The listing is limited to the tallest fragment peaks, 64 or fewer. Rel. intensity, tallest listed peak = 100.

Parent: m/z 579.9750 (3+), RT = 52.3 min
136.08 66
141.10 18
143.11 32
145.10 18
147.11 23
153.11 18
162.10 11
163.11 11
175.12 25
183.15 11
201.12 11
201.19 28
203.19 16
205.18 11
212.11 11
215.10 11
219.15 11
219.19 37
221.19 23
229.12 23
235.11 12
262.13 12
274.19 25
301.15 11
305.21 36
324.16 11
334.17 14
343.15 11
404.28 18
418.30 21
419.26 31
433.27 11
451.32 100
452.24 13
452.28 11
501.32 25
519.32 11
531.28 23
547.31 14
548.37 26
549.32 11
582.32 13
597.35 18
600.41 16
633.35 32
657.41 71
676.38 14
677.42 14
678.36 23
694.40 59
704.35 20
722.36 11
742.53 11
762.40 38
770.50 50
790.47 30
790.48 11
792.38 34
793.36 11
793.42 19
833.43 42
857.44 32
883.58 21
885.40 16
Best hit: (itraq8)-NVDEAINFINER
Conf.: 99%
Modified residues: an iTRAQ 8-plex tag on the N-terminus
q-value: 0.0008
Precursor neutral mass: 1736.903 Da
Order not fixed by the main ion series: V2-D3, I9-E11
Ion assignments: 833.43: b5, 762.40: b4, 305.21: cleaved tag, 792.38: y6, 633.35: b3, 419.26: b1, 175.12: y1, 531.28: y4, 678.36: y5

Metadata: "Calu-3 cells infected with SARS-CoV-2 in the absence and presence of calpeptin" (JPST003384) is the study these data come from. The sample analysed here came from Homo sapiens. The sample: strain: Calu-3; material: cells. Proteolysis was carried out with trypsin. The mass spectrometer was TripleTOF 5600.